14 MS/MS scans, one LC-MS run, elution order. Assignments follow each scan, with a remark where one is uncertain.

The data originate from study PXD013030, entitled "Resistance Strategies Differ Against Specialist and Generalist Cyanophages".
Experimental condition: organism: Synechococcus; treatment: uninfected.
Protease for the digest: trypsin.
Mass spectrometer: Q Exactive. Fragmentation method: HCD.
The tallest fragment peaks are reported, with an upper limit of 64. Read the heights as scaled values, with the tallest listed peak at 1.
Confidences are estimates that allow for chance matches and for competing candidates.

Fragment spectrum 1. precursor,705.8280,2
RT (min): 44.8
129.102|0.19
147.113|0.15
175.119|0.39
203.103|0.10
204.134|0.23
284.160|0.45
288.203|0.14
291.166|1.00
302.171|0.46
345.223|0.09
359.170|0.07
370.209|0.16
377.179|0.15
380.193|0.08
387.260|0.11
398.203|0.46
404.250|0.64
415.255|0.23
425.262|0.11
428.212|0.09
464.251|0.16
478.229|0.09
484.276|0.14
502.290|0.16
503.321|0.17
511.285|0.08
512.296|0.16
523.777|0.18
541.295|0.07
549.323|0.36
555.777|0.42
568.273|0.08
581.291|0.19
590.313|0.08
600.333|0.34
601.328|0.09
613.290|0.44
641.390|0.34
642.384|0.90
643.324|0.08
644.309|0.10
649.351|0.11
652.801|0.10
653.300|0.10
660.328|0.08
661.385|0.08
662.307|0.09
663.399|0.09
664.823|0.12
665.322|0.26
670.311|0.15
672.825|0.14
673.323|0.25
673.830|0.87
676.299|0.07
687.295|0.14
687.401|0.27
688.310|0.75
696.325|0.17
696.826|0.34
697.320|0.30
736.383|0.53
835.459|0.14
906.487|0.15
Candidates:
1) ANN(deam)GM(ox)AVSHSHIR | 0.98
Matched peaks: y1 175.119; y2 288.203; y3 425.262; y4 512.296; y10-CH4SO++ 523.777; y10++ 555.777; y11-CH4SO++ 581.291; y11++ 613.290; y5 649.351; y12++ 670.311; p-CH4SO++ 673.830; p-H2O++ 696.826; p-NH3++ 697.320; y6 736.383; y7 835.459; y8 906.487

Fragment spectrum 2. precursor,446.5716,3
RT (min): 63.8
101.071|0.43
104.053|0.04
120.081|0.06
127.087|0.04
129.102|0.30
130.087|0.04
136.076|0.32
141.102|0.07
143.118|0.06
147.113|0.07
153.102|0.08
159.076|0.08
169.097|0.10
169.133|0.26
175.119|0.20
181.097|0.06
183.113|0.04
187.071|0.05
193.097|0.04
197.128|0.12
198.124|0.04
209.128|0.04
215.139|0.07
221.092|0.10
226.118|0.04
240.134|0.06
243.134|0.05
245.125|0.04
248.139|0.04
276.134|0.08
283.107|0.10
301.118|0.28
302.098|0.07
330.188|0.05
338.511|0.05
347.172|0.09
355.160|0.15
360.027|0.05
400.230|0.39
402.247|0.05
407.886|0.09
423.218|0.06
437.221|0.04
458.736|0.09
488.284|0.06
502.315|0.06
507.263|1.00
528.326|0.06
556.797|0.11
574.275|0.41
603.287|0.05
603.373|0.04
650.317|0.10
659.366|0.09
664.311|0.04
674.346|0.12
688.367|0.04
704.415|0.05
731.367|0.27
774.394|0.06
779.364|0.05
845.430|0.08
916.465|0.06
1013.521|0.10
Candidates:
1) (cam)-APVPAADMKPGAR | 0.60
Matched peaks: a1 101.071; imm M 104.053; y1 175.119; a2 198.124; b2 226.118; int. PAA 240.134; y6++ 330.188; y10+++ 338.511; int. PAAD 355.160; y4 400.230; y8++ 423.218; y9++ 458.736; y10++ 507.263; y5 528.326; y11++ 556.797; y6 659.366; y7 774.394; y8 845.430; y9 916.465; y10 1013.521

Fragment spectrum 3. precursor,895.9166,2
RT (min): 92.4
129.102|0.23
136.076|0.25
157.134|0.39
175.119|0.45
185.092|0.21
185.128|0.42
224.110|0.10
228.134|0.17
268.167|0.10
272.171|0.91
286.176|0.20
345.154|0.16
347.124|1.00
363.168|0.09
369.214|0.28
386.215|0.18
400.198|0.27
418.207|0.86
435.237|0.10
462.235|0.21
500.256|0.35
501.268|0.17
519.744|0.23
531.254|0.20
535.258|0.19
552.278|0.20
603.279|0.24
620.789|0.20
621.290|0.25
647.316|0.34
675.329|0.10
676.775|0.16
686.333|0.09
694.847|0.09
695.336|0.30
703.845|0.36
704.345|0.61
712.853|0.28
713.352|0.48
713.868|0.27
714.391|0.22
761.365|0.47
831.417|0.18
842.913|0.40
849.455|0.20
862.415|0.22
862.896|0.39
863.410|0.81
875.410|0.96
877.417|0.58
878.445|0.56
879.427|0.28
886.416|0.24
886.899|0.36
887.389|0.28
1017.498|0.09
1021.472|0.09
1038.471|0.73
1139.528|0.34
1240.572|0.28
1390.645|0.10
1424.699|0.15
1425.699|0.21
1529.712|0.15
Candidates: not identified

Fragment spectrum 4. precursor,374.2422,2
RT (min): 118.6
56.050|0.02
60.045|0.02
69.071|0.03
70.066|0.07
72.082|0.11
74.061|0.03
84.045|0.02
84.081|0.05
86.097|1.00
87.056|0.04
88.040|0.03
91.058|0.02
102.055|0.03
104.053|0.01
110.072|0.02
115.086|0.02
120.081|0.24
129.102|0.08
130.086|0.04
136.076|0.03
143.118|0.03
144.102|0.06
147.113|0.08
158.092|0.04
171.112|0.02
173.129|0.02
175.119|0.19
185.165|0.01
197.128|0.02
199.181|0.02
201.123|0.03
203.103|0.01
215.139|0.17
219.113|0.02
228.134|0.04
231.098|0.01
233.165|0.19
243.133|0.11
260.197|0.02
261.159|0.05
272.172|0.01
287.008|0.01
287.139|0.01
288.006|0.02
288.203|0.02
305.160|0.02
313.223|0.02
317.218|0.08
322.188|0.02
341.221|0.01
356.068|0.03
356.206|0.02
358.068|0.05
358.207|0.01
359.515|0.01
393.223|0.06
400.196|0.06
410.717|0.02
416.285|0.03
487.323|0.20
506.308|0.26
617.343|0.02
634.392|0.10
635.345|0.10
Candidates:
1) LFAVGLK | 0.99
Matched peaks: imm V 72.082; imm K-NH3 84.081; imm L/I 86.097; imm F 120.081; y1-H2O 129.102; y1-NH3 130.086; int. AV-CO 143.118; y1 147.113; int. AV 171.112; int. FA 219.113; int. AVG 228.134; a2 233.165; y2 260.197; b2 261.159; y3 317.218; int. AVGL 341.221; y4 416.285; y5 487.323; y6 634.392

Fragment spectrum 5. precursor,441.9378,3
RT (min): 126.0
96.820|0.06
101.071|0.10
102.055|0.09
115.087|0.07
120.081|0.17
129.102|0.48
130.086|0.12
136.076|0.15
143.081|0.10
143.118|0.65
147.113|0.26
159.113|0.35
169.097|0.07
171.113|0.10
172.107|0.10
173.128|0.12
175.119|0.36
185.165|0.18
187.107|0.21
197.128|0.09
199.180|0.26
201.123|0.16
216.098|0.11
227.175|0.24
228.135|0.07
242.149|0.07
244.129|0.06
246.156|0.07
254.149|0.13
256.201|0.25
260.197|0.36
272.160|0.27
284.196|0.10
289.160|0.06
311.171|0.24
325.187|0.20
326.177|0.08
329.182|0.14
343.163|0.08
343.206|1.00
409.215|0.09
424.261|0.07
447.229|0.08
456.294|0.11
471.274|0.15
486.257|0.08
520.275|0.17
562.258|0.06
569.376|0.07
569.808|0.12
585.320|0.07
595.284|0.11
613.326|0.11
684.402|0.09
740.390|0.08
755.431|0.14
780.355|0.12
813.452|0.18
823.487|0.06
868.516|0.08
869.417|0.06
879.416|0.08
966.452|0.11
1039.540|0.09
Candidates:
1) (cam)-LLVKEDIIPAR | 0.85
Matched peaks: imm E 102.055; a1 143.118; b1 171.113; y3++ 172.107; y1 175.119; y2 246.156; a2 256.201; b2 284.196; y3-NH3 326.177; y3 343.206; y4 456.294; y8++ 471.274; int. KEDI 486.257; y5 569.376; y6 684.402; b6 755.431; y7 813.452; b7 868.516

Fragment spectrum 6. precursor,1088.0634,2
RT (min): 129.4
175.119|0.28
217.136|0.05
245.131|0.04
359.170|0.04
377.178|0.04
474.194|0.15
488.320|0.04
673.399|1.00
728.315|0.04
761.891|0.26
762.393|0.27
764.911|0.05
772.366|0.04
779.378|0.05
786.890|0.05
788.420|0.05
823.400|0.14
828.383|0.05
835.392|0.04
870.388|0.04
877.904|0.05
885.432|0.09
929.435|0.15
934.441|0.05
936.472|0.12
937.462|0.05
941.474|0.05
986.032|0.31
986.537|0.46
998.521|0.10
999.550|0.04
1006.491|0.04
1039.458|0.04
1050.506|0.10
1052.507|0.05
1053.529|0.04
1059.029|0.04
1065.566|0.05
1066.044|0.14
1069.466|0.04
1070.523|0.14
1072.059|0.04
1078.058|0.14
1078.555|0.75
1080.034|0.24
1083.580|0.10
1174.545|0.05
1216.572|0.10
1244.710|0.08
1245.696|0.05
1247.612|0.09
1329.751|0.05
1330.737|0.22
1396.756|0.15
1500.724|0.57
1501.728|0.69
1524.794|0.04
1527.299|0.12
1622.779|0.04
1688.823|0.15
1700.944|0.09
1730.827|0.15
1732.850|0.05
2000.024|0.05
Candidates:
1) SDRDVNLESQLKDGQITVR selected as M+2 | 0.99
Matched peaks: y1 175.119; b3 359.170; b4 474.194; y4 488.320; y6 673.399; b14++ 779.378; y7 788.420; b8 929.435; b17-H2O++ 941.474; y17++ 986.032; y17++ isotope 986.537; p-H2O++ 1078.058; p-NH3++ 1078.555; y11 1244.710; b13 1500.724; b13 isotope 1501.728

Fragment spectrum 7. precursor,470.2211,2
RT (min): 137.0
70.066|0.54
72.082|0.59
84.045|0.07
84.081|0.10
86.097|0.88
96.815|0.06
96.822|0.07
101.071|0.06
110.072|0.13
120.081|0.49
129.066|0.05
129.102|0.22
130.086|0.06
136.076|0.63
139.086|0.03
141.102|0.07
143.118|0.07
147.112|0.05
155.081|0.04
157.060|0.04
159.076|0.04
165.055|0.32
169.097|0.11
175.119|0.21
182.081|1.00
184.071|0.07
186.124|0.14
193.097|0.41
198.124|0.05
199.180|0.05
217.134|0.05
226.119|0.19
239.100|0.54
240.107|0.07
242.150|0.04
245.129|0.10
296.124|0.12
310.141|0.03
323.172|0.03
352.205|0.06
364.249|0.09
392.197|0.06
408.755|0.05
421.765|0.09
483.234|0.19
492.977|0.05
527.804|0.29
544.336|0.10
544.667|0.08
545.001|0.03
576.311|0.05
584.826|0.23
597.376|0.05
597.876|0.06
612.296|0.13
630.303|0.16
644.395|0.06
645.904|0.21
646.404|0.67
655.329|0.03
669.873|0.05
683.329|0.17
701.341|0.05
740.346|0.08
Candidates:
1) HTPFFAGY | 0.90
Matched peaks: imm P 70.066; imm H 110.072; imm F 120.081; imm Y 136.076; y1 182.081; y2 239.100; y3 310.141; int. PFF 392.197; b4 483.234; b5-H2O 612.296; b5 630.303; b6-H2O 683.329; b6 701.341; b7-H2O 740.346

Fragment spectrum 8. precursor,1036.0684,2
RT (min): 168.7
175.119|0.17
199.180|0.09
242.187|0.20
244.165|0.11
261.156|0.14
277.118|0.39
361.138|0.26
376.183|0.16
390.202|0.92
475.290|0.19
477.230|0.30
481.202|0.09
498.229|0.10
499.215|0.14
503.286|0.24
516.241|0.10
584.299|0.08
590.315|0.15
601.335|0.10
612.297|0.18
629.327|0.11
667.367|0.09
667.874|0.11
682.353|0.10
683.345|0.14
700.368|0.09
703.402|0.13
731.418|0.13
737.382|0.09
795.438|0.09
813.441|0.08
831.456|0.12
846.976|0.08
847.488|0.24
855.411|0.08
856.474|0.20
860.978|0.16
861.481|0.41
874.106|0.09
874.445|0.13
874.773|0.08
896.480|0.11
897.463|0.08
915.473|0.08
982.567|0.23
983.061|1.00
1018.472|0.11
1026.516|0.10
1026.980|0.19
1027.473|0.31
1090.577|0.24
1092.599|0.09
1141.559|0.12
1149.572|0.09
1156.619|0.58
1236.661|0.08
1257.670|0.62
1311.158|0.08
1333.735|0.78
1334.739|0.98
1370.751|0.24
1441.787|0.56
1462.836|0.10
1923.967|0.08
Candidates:
1) LSSGNGIAITPEQVLITN(deam)GGK selected as M+1 | 0.90
Matched peaks: y3 261.156; y4 376.183; y5 477.230; b6-H2O 498.229; b6-NH3 499.215; b6 516.241; y6 590.315; b7-NH3 612.297; b7 629.327; b8-H2O 682.353; b8 700.368; y7 703.402; b9-H2O 795.438; b9 813.441; b10-H2O 896.480; b10-NH3 897.463; y11 1156.619; y12 1257.670; y13 1370.751; y14 1441.787

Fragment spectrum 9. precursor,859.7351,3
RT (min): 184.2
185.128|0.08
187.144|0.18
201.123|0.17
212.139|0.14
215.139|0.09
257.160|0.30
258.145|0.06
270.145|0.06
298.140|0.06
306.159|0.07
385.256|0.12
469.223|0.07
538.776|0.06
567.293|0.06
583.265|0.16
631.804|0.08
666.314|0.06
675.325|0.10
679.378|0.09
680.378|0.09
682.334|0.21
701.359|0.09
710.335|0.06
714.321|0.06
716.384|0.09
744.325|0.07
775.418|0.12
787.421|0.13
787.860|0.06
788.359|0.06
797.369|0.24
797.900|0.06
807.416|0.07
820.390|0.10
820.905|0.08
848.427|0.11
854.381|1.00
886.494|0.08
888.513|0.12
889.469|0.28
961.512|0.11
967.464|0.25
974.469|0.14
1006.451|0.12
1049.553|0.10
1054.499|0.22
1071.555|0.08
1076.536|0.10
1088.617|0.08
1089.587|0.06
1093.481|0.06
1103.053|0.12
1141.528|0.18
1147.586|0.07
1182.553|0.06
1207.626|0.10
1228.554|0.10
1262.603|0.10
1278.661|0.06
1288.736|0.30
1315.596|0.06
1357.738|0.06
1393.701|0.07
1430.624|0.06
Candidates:
1) (cam)-AKPAEFFLDADSSSSLGDVNYMR | 0.45
2) AK(cam)PAEFFLDADSSSSLGDVNYMR | 0.25
The site of the modification is ambiguous.
Matched peaks (top candidate): int. SL 201.123; b2 257.160; int. SLG 258.145; int. PAE 298.140; y2 306.159; y3 469.223; b9++ 538.776; y4 583.265; b11++ 631.804; b12-H2O++ 666.314; b12++ 675.325; y5 682.334; b6 701.359; b7 848.427; y7 854.381; b8 961.512; y8 967.464; y9 1054.499; b9 1076.536; y10 1141.528; b10 1147.586; y11 1228.554; b11 1262.603; y12 1315.596; y13 1430.624

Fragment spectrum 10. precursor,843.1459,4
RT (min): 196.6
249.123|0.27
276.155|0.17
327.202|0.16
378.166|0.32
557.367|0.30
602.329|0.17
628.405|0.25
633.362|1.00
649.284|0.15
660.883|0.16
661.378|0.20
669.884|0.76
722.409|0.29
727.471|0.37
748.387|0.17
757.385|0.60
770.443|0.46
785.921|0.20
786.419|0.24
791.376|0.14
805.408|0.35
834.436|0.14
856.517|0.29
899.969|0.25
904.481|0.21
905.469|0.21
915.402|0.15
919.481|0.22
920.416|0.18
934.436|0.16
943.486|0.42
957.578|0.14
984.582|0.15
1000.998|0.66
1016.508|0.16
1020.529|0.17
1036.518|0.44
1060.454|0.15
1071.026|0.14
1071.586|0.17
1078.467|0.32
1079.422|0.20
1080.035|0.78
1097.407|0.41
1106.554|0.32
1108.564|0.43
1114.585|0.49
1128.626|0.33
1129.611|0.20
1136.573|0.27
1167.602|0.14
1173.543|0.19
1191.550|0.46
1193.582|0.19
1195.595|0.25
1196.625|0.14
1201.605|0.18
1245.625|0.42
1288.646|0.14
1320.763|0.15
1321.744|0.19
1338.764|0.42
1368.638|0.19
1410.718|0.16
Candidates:
1) DGM(ox)GGASFASAELSADSLDDRPAVQVGDPFLEK selected as M+1 | 0.90
Matched peaks: y2 276.155; int. VQV 327.202; y5 633.362; y6 748.387; y14++ 785.921; y14++ isotope 786.419; y7 805.408; y16++ 899.969; y8 904.481; y17++ 943.486; y18++ 1000.998; y19++ 1036.518; y20-H2O++ 1071.026; y20++ 1080.035; y10-NH3 1114.585; y21++ 1136.573

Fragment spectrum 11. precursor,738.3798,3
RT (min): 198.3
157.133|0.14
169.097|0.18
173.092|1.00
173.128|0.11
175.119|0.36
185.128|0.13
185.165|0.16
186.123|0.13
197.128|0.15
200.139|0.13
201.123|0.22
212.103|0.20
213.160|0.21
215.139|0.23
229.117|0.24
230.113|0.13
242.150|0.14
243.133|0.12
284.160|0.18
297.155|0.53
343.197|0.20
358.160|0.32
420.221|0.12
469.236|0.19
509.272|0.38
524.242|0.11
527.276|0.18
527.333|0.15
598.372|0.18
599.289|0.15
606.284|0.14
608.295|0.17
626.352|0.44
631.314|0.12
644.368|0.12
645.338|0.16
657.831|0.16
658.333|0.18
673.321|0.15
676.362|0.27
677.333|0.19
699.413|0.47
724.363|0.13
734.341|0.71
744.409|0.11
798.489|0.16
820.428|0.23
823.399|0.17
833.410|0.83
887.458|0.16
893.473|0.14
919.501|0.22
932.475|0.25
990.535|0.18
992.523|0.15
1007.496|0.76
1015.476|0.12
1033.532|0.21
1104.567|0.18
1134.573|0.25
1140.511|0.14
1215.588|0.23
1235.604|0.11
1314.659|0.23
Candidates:
1) NAFGFGGHNISLVLAGSTPAQPG selected as M+1 | 0.60
Matched peaks: y2 173.092; y5 469.236; b12-H2O++ 599.289; b12++ 608.295; b13++ 657.831; b13++ isotope 658.333; b10 1015.476; b12 1215.588; b13 1314.659

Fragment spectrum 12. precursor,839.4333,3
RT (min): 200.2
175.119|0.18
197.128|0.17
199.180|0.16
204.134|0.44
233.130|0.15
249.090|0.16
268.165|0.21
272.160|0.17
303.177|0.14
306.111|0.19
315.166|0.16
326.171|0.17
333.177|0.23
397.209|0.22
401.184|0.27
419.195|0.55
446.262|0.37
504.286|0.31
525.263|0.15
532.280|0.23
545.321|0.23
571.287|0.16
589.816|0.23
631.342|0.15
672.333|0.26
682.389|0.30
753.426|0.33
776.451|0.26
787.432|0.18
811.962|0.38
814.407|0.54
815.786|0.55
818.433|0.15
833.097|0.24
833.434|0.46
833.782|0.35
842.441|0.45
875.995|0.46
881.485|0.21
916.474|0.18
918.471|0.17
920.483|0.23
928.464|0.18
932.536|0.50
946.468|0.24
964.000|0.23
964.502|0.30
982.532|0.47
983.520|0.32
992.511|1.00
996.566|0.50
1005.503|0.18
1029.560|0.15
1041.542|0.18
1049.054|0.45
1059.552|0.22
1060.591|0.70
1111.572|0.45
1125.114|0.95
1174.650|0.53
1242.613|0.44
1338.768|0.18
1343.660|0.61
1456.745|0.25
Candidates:
1) IGTM(ox)IGSGVGGLLTMETQAHVLEGK selected as M+1 | 0.99
Matched peaks: y2 204.134; int. TM(ox) 249.090; b3 272.160; int. GTM(ox) 306.111; y3-H2O 315.166; y3 333.177; b4-H2O 401.184; b4 419.195; y4 446.262; a5 504.286; b5 532.280; b6-H2O 571.287; y12++ 672.333; y6 682.389; y7 753.426; b9-H2O 814.407; p-H2O+++ 833.097; p-NH3+++ 833.434; y16++ 842.441; y8 881.485; a11 918.471; y18++ 920.483; b11-H2O 928.464; b11 946.468; y19++ 964.000; y19++ isotope 964.502; y9 982.532; y20++ 992.511; b12-H2O 1041.542; y21++ 1049.054; b12 1059.552; y10 1111.572; y11 1242.613; y12 1343.660; y13 1456.745

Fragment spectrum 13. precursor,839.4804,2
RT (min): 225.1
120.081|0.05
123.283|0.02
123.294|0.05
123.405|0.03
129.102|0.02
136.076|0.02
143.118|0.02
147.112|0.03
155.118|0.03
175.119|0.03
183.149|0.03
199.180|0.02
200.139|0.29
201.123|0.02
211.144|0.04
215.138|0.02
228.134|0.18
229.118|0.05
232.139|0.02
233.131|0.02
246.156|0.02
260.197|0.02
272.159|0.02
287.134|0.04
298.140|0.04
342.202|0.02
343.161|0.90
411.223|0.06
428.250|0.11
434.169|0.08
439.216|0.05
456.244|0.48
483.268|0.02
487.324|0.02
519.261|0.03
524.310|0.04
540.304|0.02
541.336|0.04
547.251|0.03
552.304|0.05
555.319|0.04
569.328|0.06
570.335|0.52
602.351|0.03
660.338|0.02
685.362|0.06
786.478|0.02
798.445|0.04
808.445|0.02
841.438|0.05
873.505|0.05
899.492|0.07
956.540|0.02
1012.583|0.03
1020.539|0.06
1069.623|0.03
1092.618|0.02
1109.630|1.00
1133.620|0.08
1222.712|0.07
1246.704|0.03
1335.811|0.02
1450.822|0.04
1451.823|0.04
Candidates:
1) (cam)-GIDLLPLTIDPLQGR | 0.65
Matched peaks: y1 175.119; int. LP-CO 183.149; a2 200.139; int. ID-CO 201.123; int. LP 211.144; int. LT 215.138; b2 228.134; int. ID 229.118; y2 232.139; int. IDL 342.202; b3 343.161; a4 428.250; b4 456.244; int. PLTID 540.304; a5 541.336; y10++ 555.319; b5 569.328; y5 570.335; y6 685.362; y7 798.445; y8 899.492; y9 1012.583; y10 1109.630; y11 1222.712; y13 1450.822; y13 isotope 1451.823

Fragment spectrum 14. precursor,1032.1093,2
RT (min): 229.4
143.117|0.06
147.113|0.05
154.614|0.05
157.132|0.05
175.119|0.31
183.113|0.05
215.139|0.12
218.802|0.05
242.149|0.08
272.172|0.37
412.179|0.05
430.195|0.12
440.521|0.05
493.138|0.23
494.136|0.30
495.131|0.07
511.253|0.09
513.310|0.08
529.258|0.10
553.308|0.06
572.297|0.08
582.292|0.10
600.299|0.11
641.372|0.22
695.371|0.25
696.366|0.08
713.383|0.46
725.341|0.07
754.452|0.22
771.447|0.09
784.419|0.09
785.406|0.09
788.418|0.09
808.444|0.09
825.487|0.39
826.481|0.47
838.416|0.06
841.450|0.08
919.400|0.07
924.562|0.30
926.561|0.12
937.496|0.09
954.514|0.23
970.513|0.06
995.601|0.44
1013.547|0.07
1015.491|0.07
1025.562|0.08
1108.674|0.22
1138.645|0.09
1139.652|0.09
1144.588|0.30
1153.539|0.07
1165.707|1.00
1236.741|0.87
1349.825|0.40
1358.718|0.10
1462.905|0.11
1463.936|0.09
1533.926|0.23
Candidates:
1) AGTEAVALIAGLAVALQQLPR selected as M+1 | 0.99
Matched peaks: y1 175.119; int. LQ 242.149; y2 272.172; b5-H2O 412.179; b5 430.195; b6-H2O 511.253; y4 513.310; b6 529.258; b7-H2O 582.292; b7 600.299; y5 641.372; b8-H2O 695.371; b8 713.383; y6 754.452; b9-H2O 808.444; y7 825.487; b9 826.481; y8 924.562; b11 954.514; y9 995.601; y10 1108.674; b13 1138.645; b13 isotope 1139.652; y11 1165.707; y12 1236.741; y13 1349.825; y14 1462.905; y15 1533.926